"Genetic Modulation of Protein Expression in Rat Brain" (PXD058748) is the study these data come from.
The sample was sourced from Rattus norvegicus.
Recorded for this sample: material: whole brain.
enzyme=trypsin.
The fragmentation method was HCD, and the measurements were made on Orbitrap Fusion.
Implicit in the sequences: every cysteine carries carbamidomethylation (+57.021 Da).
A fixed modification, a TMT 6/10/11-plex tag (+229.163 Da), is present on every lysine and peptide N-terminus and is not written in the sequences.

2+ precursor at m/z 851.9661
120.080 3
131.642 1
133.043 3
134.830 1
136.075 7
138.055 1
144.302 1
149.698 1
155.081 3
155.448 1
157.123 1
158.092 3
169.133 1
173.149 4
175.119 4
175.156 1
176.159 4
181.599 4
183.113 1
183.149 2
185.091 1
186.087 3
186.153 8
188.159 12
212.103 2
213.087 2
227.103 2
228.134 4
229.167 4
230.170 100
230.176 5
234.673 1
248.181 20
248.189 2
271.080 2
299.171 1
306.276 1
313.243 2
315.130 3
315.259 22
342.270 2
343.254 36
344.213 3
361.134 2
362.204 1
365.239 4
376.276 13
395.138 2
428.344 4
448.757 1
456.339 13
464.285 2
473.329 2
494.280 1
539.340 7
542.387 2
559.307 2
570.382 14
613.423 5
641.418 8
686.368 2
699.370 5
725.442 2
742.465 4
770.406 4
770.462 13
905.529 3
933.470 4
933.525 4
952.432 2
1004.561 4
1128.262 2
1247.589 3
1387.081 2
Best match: LINAEYACYK
Match confidence: secure, 99%
Modifications: only the fixed ones; Molecular formula: C72[13C]8H125N15[15N]2O21S; Monoisotopic mass: 1701.9166 Da; Precursor error: +0.6 ppm; Bonds covered: 9 of 9; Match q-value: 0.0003; Taxon: Rattus norvegicus; Neutral mass: 1701.918 Da; Order taken from the database: none
Interpreted peaks: {"immonium C(cam)": 133.043, "immonium Y": 136.075, "tag ion": 230.170, "internal INA": 299.171, "internal NAE": 315.130, "a1": 315.259, "b1": 343.254, "y1": 376.276, "internal YAC": 395.138, "a2": 428.344, "b2": 456.339, "y2": 539.340, "a3": 542.387, "b3": 570.382, "a4": 613.423, "b4": 641.418, "y3": 699.370, "a5": 742.465, "y4": 770.406, "b5": 770.462, "a6": 905.529, "y5": 933.470, "b6": 933.525, "b7": 1004.561, "y8": 1247.589}